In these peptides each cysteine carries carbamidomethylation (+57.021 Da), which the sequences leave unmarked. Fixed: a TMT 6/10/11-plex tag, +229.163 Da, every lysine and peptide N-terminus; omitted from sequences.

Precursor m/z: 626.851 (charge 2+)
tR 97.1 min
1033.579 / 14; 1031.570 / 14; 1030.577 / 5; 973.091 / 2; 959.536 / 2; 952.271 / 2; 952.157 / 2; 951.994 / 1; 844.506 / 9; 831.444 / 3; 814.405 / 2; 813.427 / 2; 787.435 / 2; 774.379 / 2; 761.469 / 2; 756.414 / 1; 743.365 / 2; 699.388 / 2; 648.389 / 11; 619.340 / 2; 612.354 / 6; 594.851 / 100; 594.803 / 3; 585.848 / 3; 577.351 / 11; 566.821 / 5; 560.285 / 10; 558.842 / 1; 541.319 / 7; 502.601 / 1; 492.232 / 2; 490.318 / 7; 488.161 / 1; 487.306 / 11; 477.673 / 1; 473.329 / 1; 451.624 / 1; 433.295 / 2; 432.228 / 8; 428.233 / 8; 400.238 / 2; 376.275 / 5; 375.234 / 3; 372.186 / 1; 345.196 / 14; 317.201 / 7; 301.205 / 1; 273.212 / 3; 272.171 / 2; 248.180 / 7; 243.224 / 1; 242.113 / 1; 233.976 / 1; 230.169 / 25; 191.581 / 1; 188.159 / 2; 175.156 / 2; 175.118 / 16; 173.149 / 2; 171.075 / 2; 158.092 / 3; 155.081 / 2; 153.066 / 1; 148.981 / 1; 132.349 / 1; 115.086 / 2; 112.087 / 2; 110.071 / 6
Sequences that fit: {"DM(+15.99)IASGGK": 0.99}
PTMs: oxidation on M2
Formula: C47[13C]8H95N11[15N]2O17S
Bond coverage: 7 of 7
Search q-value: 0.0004
Neutral mass: 1251.687 Da
Stretches of unproven order: none
Annotated peaks: {"cleaved tag": 230.169, "a1": 317.201, "b1": 345.196, "y1": 376.275, "b2-64": 428.233, "y2": 433.295, "y3": 490.318, "b2": 492.232, "b3-64": 541.319, "y4": 577.351, "parent-64^2+": 594.851, "b4-64": 612.354, "y5": 648.389, "b5-64": 699.388, "y6": 761.469, "b7-64": 813.427, "y7-64": 844.506}

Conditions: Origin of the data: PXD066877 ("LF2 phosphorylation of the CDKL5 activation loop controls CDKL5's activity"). The sample analysed here came from Chlamydomonas reinhardtii. Flagella proteins separated by SDS-PAGE, in-gel trypsin digestion, TMT 6-plex labelling, high-pH reversed-phase fractionation (8 fractions) or Fe-NTA phosphopeptide enrichment; nanoLC C18 on Q Exactive Plus or Orbitrap Fusion. Experimental condition: method: TMT 6-plex, Q Exactive Plus. For digestion, trypsin was used. The technique used to fragment the peptides was HCD.